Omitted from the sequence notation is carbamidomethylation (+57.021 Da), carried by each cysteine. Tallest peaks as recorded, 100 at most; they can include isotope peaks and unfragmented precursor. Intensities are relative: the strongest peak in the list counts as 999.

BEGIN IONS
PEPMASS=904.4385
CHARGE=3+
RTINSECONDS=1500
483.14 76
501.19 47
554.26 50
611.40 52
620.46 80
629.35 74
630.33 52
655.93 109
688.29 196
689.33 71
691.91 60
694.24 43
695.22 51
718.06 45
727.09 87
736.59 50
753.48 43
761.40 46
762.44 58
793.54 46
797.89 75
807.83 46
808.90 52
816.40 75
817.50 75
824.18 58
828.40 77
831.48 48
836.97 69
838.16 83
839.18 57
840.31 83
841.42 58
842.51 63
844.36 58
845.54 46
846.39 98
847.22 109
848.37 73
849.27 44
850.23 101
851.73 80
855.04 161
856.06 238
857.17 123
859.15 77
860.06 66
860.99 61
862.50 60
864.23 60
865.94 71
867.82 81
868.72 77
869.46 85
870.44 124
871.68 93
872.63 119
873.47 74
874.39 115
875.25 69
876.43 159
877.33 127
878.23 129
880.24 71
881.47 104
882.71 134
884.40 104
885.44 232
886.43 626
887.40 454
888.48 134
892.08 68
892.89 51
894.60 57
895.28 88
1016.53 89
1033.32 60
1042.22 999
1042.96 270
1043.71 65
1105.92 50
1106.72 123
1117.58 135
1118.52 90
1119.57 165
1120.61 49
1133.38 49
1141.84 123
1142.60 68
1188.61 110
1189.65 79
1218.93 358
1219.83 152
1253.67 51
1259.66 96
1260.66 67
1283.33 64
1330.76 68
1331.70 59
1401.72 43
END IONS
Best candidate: SAAAEAKPEANGAAAAAAATEAKPAEDEK, firm
Modifications: none
Molecular formula: C112H183N33O45
Calculated monoisotopic mass: 2710.3046 Da
Share of listed intensity explained: 33%
Bond coverage: 14 of 28
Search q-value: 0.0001
Protein: RCC1-like domain-containing protein (CHLRE_12g498450v5, A8JGJ7)
Measured neutral mass: 2710.294 Da
Order not fixed by the main ion series: S1-E5, P8-A14, E21-A22, P24-D27
Peaks accounted for:
ion	m/z
b6	501.19
b14++	620.46
b7	629.35
b15++	655.93
y6	688.29
y6 13C	689.33
b17++	727.09
b18++	762.44
b19++	797.89
y7	816.40
b28+++	856.06
y8-NH3	870.44
y9	1016.53
y22++	1042.22
y10	1117.58
y10 13C	1118.52
y24++	1141.84
y11	1188.61
y11 13C	1189.65
b27++	1218.93
y12	1259.66
y12 13C	1260.66
y13	1330.76
y13 13C	1331.70
y14	1401.72

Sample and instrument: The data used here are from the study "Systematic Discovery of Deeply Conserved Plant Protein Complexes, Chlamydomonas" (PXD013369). Source organism: Chlamydomonas reinhardtii. Recorded for this sample: run type: fraction series; material: whole cells; fraction: 50. The protease used was trypsin. Which fragmentation method? CID. The fragment scans are low resolution (about ±0.5 m/z).